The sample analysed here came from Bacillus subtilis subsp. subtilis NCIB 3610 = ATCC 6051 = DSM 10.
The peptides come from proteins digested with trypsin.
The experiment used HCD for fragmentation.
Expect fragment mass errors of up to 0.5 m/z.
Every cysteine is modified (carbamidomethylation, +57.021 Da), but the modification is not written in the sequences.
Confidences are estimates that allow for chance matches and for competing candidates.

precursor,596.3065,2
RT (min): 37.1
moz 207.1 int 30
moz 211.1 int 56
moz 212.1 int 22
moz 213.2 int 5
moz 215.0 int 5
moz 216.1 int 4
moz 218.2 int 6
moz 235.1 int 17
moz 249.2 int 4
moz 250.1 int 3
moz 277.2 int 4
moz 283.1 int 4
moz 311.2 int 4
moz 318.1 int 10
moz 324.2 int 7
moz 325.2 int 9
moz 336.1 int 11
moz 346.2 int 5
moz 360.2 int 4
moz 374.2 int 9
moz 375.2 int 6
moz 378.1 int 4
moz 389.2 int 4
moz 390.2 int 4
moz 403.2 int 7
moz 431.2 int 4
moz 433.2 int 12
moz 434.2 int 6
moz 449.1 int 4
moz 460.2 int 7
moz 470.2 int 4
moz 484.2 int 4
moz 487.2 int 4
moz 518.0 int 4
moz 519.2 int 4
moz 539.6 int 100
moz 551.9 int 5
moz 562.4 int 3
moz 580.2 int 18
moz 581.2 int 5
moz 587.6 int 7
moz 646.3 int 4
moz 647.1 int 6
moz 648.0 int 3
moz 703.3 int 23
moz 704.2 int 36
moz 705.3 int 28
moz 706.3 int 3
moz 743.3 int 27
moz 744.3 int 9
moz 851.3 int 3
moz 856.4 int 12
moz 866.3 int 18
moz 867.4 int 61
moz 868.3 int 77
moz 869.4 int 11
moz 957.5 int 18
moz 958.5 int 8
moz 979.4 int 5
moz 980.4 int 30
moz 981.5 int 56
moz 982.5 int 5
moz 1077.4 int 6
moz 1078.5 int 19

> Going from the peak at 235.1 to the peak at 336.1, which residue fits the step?
The residue mass of threonine (T) is 101.0, which matches the gap of 101.0.

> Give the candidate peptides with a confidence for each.
AYTLYFSQAK [confident, 99%]

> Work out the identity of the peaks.
207.1  a2
743.3  y6
957.5  y8
580.2  y5
235.1  b2
433.2  y4
856.4  y7
336.1  b3
318.1  b3-H2O
744.3  y6 isotope
958.5  y8 isotope
218.2  y2
346.2  y3
581.2  y5 isotope
431.2  b4-H2O
449.1  b4

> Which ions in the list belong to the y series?
y2, y3, y4, y5, y6, y7 and y8.

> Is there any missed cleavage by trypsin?
Missed sites: 0.

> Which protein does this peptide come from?
Uncharacterized protein YdeI (ydeI, P96666), residues 164 to 173.

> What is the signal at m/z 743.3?
Assignment for m/z 743.3: y6, i.e. the last 6 residues (YFSQAK), charge 1+.